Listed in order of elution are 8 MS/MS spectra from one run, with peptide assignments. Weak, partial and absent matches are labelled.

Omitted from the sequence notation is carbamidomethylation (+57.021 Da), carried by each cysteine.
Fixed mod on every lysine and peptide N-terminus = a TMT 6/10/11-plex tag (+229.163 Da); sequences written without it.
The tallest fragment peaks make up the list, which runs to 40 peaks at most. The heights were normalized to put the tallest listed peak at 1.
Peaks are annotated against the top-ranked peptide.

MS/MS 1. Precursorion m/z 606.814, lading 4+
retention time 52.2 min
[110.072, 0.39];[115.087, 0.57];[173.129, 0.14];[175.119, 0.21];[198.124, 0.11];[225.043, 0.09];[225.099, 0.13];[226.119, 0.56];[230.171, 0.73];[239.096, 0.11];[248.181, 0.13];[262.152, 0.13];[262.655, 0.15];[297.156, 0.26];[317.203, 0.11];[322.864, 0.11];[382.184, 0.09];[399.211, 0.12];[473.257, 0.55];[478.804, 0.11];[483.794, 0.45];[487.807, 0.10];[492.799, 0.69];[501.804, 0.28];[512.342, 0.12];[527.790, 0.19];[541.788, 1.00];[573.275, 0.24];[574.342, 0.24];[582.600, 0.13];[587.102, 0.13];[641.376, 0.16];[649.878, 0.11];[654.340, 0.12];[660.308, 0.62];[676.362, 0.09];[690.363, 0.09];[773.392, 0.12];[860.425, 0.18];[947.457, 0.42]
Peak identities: 175.12 y1 +R | 262.15 y2 +S | 399.21 y3 +H | 573.28 y5 +SS | 660.31 y6 +S | 773.39 y7 +L | 860.43 y8 +S | 947.46 y9 +S | 317.20 b1 +S | 541.79 b6++ | 654.34 b8++ +PQ | 382.18 y3-NH3 | 473.26 b3-H3PO4 | 492.80 b6-H3PO4++ | 198.12 int. PQ-CO | 225.10 int. SH | 226.12 int. PQ | 297.16 int. PQA | 512.34 int. PGK | 110.07 immonium H | 230.17 whole tag
Rank 1: SSS[Phospho]PGKPQAVSSLSSSHSR (moderate, 70%); SS[Phospho]SPGKPQAVSSLSSSHSR (very low, 30%)
Positional isomers that this scan does not fully resolve.
From protein: AF4/FMR2 family member 4 (Aff4, Q9ESC8)

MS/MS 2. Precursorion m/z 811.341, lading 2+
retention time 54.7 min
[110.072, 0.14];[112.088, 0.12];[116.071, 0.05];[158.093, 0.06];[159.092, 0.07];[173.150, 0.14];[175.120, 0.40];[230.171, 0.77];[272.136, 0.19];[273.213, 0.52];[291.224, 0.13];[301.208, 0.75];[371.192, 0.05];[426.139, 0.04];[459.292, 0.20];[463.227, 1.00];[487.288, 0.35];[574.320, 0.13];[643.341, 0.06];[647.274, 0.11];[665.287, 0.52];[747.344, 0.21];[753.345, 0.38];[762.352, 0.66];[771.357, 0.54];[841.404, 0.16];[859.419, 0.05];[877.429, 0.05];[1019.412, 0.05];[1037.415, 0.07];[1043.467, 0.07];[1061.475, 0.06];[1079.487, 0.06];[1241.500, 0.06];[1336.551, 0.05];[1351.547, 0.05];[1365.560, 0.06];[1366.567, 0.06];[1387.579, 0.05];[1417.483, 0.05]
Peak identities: 175.12 y1 +R | 463.23 y4 +SSN | 665.29 y6 +SD | 301.21 b1 +A | 487.29 b2 +W | 574.32 b3 +S | 158.09 y1-NH3 | 272.14 y2-NH3 | 647.27 y6-H2O | 1037.42 y10-H3PO4 | 643.34 b4-H3PO4 | 859.42 b6-H3PO4 | 1061.48 b8-H3PO4 | 273.21 a1 | 459.29 a2 | 762.35 parent-H3PO4++ | 112.09 immonium R-NH3 | 159.09 immonium W | 230.17 whole tag
Rank 1: AWSS[Phospho]TDSDSSNR (low, 60%); AWSST[Phospho]DSDSSNR (very low, 25%); AWSSTDS[Phospho]DSSNR (very low, 10%)
Positional isomers that this scan does not fully resolve.
From protein: cAMP-regulated phosphoprotein 21 (Arpp21, Q9DCB4)

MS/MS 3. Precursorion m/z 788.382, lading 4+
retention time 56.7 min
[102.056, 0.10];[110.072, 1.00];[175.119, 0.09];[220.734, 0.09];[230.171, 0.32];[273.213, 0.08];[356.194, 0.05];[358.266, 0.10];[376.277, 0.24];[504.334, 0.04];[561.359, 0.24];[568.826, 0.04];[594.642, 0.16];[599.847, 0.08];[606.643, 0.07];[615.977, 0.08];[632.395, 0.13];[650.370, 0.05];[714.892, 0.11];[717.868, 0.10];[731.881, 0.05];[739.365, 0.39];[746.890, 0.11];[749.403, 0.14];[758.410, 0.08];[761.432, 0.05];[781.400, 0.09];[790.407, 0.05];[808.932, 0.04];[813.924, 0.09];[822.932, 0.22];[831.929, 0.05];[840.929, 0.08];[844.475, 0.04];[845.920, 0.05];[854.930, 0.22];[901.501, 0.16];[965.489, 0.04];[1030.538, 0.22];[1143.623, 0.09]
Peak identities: 376.28 y1 +K | 504.33 y2 +Q | 561.36 y3 +G | 632.40 y4 +A | 761.43 y5 +E | 965.49 y7 +GM[Oxidation] | 568.83 b6++ | 358.27 y1-H2O | 844.48 y6-CH4SO | 901.50 y7-CH4SO | 1030.54 y8-CH4SO | 1143.62 y9-CH4SO | 746.89 b10-H3PO4++ | 790.41 b11-H3PO4++ | 854.93 b12-H3PO4++ | 102.06 immonium E | 110.07 immonium H | 230.17 whole tag
Rank 1: KM[Oxidation]VSSEGS[Phospho]TESEHLEGM[Oxidation]EAGQK (low, 40%); KM[Oxidation]VSSEGST[Phospho]ESEHLEGM[Oxidation]EAGQK (very low, 30%); KM[Oxidation]VSSEGSTES[Phospho]EHLEGM[Oxidation]EAGQK (very low, 5%); KM[Oxidation]VS[Phospho]SEGSTESEHLEGM[Oxidation]EAGQK (very low, 5%); something unlisted (very low, 20%)
Positional isomers that this scan does not fully resolve.
From protein: Liprin-alpha-2 (Ppfia2, Q8BSS9)

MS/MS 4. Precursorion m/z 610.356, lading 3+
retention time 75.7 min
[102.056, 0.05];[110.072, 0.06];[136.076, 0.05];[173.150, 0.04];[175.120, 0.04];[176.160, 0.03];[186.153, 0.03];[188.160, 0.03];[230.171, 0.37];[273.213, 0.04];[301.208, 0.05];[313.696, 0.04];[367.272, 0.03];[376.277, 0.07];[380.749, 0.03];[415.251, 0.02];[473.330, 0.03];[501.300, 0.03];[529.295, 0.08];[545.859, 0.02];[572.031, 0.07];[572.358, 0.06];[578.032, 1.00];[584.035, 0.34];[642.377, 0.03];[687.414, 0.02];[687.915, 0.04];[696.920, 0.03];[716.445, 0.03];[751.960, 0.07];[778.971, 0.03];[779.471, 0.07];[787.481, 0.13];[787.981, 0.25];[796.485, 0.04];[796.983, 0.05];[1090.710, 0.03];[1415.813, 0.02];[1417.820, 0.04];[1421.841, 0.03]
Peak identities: 376.28 y1 +K | 367.27 y2++ +K | 301.21 b1 +A | 415.25 b2 +N | 529.30 b3 +N | 642.38 b4 +L | 273.21 a1 | 501.30 a3 | 230.17 whole tag
Rank 1: ANNLS[Phospho]SLSKK (very low, 35%); ANNLSS[Phospho]LSKK (very low, 30%); ANNLSSLS[Phospho]KK (very low, 20%)
Positional isomers that this scan does not fully resolve.
From protein: Vesicle-trafficking protein SEC22b (Sec22b, O08547)

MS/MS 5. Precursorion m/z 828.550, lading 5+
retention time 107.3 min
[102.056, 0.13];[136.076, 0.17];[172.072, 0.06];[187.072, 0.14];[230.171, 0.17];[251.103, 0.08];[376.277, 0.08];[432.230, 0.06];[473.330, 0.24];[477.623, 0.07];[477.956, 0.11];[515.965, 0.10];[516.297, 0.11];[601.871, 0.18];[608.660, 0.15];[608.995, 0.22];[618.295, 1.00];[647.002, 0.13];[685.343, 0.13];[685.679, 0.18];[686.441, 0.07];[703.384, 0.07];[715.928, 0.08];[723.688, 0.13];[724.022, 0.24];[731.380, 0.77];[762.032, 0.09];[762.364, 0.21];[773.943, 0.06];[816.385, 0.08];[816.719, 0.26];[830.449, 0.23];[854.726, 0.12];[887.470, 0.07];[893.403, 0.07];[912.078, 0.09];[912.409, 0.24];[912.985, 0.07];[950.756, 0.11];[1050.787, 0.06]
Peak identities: 376.28 y1 +K | 686.44 y4 +PVN | 601.87 y8++ | 715.93 y10++ +ID | 477.62 y10+++ | 515.97 y11+++ +D | 432.23 b2 +SD | 618.30 b4 +AD | 731.38 b5 +L | 830.45 b6 +V | 887.47 b7 +G | 703.38 a5 | 172.07 int. GGG | 187.07 int. DA | 102.06 immonium E | 136.08 immonium Y | 230.17 whole tag | 477.96 y10+++ M+1 | 516.30 y11+++ M+1
Rank 1: SDADLVGGGEDGDDY[Phospho]DDDDY[Phospho]DDIDRGRFPVNK (high, 90%)
PTMs: phosphorylation on Y15 and phosphorylation on Y20; Intensity explained: 55%; From protein: Receptor-type tyrosine-protein phosphatase zeta (Ptprz1, B9EKR1)

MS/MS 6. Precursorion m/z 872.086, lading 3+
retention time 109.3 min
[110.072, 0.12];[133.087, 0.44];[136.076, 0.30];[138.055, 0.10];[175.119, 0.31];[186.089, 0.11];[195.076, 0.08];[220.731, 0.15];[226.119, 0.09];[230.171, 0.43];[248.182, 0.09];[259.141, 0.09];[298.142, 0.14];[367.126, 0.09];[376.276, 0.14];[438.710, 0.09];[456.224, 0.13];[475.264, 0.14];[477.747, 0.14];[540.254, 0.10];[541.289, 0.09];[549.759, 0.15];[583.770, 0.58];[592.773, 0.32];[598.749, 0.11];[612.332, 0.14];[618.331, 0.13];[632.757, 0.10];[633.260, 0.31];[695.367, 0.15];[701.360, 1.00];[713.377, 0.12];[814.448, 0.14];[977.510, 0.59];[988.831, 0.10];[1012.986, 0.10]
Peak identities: 175.12 y1 +R | 475.26 y4 +AQT | 701.36 y6 +PE | 814.45 y7 +I | 977.51 y8 +Y | 541.29 b3 +HSS | 612.33 b4 +A | 713.38 b5 +T | 259.14 y2-NH3 | 695.37 b5-H2O | 456.22 b7-H3PO4++ | 592.77 b10-H3PO4++ | 632.76 b10-H2O++ | 298.14 int. PEA | 110.07 immonium H | 136.08 immonium Y | 230.17 whole tag
Rank 1: HSSATES[Phospho]ADSIEIYIPEAQTR (high, 85%); HSSATESADS[Phospho]IEIYIPEAQTR (very low, 10%)
Positional isomers that this scan does not fully resolve.
PTMs: phosphorylation on S7; Intensity explained: 58%; From protein: Disks large-associated protein 3 (Dlgap3, Q6PFD5)

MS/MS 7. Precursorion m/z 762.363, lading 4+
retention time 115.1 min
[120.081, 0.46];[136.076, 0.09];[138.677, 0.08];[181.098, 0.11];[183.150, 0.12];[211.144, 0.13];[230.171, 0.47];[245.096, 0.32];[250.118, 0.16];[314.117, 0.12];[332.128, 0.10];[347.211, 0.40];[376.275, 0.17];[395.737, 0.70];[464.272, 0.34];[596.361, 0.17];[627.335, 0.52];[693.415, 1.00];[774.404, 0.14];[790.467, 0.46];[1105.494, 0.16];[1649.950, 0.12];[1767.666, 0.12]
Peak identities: 376.28 y1 +K | 596.36 y3 +GY | 693.42 y4 +P | 347.21 y4++ | 790.47 y5 +P | 395.74 y5++ | 464.27 b2 +YA | 627.34 b3 +Y | 774.40 b4 +F | 1105.49 b7 +NGC | 183.15 int. PL-CO | 211.14 int. PL | 245.10 int. PM[Oxidation] | 314.12 int. SPM[Oxidation]-H2O | 332.13 int. SPM[Oxidation] | 120.08 immonium F | 136.08 immonium Y | 230.17 whole tag
Rank 1: YAYFNGCSS[Phospho]PTAPLSPM[Oxidation]SPPGYK (very low, 35%); YAYFNGCSSPTAPLS[Phospho]PM[Oxidation]SPPGYK (very low, 30%); YAYFNGCSSPTAPLSPM[Oxidation]S[Phospho]PPGYK (very low, 20%); something unlisted (very low, 15%)
Positional isomers that this scan does not fully resolve.

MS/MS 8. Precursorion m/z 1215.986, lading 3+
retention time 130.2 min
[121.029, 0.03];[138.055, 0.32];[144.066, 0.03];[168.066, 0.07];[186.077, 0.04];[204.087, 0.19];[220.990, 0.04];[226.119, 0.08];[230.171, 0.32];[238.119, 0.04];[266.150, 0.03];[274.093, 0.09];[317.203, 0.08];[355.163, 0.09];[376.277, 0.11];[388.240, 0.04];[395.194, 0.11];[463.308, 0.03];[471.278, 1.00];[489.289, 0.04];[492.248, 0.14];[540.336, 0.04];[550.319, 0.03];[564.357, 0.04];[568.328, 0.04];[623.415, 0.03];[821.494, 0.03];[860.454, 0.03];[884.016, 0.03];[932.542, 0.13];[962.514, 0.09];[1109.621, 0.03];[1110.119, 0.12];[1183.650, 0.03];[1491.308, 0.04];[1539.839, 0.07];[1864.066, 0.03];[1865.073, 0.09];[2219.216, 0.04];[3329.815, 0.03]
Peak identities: 376.28 y1 +K | 463.31 y2 +S | 564.36 y3 +T | 821.49 y6 +ASV | 884.02 y12++ | 1864.07 y13 +P | 932.54 y13++ | 1109.62 y16++ +PQE | 317.20 b1 +S | 388.24 b2 +A | 471.28 b3-H3PO4 | 568.33 b4-H3PO4 | 962.51 b8-H3PO4 | 226.12 int. PQ | 266.15 int. PPA | 355.16 int. PQE | 395.19 int. PPAE | 492.25 int. PPPAE | 230.17 whole tag
Rank 1: SAT[Phospho]PPPAEPASLPQEPPKAFSWASVTSK (moderate, 80%); SATPPPAEPAS[Phospho]LPQEPPKAFSWASVTSK (very low, 10%)
Positional isomers that this scan does not fully resolve.
From protein: Ras GTPase-activating protein-binding protein 2 (G3bp2, P97379)

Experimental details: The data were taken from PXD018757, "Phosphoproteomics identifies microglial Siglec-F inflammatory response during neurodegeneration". Species sampled: Mus musculus. Conditions of this sample: method: TMT labelled, phosphopeptide enrichment, LC-MS/MS. Protein digestion was performed with trypsin. Fragmentation by HCD.